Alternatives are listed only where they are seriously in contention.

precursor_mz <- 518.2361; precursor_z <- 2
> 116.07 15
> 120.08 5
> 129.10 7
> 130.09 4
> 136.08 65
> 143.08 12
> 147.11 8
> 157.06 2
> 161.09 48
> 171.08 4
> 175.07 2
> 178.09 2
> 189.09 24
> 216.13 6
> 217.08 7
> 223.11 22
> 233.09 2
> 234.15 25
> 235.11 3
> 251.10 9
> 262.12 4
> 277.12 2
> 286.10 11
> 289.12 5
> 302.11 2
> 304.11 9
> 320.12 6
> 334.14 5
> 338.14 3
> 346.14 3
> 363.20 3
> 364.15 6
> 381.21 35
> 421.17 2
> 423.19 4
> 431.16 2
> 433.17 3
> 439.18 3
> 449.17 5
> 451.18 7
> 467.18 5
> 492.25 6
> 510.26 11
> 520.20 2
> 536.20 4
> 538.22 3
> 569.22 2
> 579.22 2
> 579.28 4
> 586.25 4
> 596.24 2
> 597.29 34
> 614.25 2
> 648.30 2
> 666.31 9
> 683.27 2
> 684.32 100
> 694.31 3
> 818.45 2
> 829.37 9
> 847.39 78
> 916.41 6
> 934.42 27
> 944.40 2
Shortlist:
1. TSYSSEFSK (secure)
Modifications: none
Monoisotopic mass: 1034.4557 Da
Matched intensity: 88%
Bonds covered: 8 of 8
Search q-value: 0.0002
Protein's organism: Homo sapiens
Residues the ladder does not order: none
Fragment annotation:
> 116.07 15 <unknown>
> 120.08 5 <F immonium>
> 129.10 7 <y1-H2O>
> 130.09 4 <y1-NH3>
> 136.08 65 <Y immonium>
> 143.08 12 <unknown>
> 147.11 8 <y1>
> 157.06 2 <internal SS-H2O>
> 161.09 48 <a2>
> 171.08 4 <b2-H2O>
> 175.07 2 <internal SS>
> 178.09 2 <unknown>
> 189.09 24 <b2>
> 216.13 6 <y2-H2O>
> 217.08 7 <internal SE>
> 223.11 22 <internal SY-CO>
> 233.09 2 <internal SY-H2O>
> 234.15 25 <y2>
> 235.11 3 <internal FS>
> 251.10 9 <internal SY>
> 262.12 4 <unknown>
> 277.12 2 <internal EF>
> 286.10 11 <internal SSE-H2O>
> 289.12 5 <unknown>
> 302.11 2 <unknown>
> 304.11 9 <internal SSE>
> 320.12 6 <internal SYS-H2O>
> 334.14 5 <b3-H2O>
> 338.14 3 <internal SYS>
> 346.14 3 <internal SEF-H2O>
> 363.20 3 <y3-H2O>
> 364.15 6 <internal SEF>
> 381.21 35 <y3>
> 421.17 2 <b4-H2O>
> 423.19 4 <unknown>
> 431.16 2 <unknown>
> 433.17 3 <unknown>
> 439.18 3 <b4>
> 449.17 5 <unknown>
> 451.18 7 <internal SSEF>
> 467.18 5 <internal YSSE>
> 492.25 6 <y4-H2O>
> 510.26 11 <y4>
> 520.20 2 <unknown>
> 536.20 4 <unknown>
> 538.22 3 <unknown>
> 569.22 2 <unknown>
> 579.22 2 <unknown>
> 579.28 4 <y5-H2O>
> 586.25 4 <unknown>
> 596.24 2 <unknown>
> 597.29 34 <y5>
> 614.25 2 <unknown>
> 648.30 2 <unknown>
> 666.31 9 <y6-H2O>
> 683.27 2 <unknown>
> 684.32 100 <y6>
> 694.31 3 <unknown>
> 818.45 2 <unknown>
> 829.37 9 <y7-H2O>
> 847.39 78 <y7>
> 916.41 6 <y8-H2O>
> 934.42 27 <y8>
> 944.40 2 <unknown>

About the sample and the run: The origin of the sample is Homo sapiens. No protease step here; the peptides were measured undigested. Instrument | Orbitrap Fusion.